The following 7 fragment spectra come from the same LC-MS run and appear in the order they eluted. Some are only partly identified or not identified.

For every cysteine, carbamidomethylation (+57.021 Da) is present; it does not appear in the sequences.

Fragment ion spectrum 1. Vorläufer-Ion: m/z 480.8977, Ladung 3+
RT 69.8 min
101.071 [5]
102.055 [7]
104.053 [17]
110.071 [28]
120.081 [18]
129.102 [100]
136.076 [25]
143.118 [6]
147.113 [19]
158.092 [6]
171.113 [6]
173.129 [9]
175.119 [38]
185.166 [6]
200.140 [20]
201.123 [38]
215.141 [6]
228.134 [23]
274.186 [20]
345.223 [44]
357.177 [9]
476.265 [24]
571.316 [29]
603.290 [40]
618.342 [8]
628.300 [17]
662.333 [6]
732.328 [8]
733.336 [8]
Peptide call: not identified
Precursor neutral mass: 1439.671 Da

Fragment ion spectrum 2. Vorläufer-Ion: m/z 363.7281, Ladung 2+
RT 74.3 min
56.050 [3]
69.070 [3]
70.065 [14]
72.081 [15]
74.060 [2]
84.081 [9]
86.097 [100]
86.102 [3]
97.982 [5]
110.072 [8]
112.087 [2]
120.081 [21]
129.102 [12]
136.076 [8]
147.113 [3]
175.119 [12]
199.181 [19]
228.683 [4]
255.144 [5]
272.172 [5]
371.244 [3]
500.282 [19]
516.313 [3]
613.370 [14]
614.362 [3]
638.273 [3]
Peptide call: none found
Precursor neutral mass: 725.442 Da

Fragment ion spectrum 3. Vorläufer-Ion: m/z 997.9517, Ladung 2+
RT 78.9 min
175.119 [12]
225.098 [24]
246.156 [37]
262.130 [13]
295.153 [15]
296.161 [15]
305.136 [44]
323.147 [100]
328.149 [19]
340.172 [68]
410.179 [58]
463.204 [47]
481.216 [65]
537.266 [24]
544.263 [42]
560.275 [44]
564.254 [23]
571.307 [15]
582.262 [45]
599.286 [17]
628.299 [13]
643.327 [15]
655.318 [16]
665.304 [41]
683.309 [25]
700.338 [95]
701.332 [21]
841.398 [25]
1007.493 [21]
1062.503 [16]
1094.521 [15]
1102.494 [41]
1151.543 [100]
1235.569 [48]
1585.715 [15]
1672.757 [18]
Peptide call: unknown
Precursor neutral mass: 1993.889 Da

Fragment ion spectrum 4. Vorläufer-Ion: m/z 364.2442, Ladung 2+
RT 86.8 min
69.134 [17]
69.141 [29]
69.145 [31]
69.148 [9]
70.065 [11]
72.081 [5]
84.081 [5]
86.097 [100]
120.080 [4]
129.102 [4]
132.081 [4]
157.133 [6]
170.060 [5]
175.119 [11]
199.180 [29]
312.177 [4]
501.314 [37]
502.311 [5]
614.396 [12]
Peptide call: no reliable match
Precursor neutral mass: 726.474 Da

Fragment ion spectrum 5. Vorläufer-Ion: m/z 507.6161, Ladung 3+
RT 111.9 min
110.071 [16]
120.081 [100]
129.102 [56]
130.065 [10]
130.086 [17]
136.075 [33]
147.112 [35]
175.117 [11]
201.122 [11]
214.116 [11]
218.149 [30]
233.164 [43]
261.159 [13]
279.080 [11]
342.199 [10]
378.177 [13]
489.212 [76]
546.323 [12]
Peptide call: no reliable match
Precursor neutral mass: 1519.826 Da

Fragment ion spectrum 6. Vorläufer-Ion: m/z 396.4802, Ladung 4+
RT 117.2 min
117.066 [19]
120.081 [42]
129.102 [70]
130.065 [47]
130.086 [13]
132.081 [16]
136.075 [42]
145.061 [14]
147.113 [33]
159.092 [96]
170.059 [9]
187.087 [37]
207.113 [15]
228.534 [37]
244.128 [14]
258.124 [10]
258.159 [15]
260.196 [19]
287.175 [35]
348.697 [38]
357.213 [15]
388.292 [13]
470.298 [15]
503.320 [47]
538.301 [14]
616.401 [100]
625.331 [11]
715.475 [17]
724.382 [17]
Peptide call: no reliable match
Precursor neutral mass: 1581.892 Da

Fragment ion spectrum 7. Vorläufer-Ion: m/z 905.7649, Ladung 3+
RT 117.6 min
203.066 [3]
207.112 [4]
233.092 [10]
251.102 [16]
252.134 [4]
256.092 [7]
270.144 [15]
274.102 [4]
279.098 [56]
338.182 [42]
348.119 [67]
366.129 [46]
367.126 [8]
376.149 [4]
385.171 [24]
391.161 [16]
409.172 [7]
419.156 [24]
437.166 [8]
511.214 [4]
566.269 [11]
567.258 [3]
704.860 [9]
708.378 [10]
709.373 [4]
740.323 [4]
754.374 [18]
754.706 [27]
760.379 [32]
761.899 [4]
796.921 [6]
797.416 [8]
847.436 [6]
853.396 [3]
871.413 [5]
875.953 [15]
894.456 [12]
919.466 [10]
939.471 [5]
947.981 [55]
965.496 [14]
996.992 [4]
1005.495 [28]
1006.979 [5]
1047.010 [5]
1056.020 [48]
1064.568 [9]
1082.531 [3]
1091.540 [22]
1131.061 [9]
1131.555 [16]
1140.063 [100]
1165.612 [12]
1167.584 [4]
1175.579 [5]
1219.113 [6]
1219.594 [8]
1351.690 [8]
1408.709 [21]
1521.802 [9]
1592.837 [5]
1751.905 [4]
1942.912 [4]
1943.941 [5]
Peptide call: no confident match
Precursor neutral mass: 2714.273 Da

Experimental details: Species: Caenorhabditis elegans. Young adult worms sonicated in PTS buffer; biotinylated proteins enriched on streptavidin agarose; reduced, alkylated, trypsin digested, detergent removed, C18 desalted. Sample details: material: whole animals, neuronal proteins labelled by TurboID; genotype: pkc-1(nj3) loss of function; pan-neuronal TurboID; time: young adult; extract: streptavidin-enriched proteins, total peptides. The enzyme used for digestion was trypsin. Mass spectrometer: Q Exactive HF. Fragmentation method: HCD.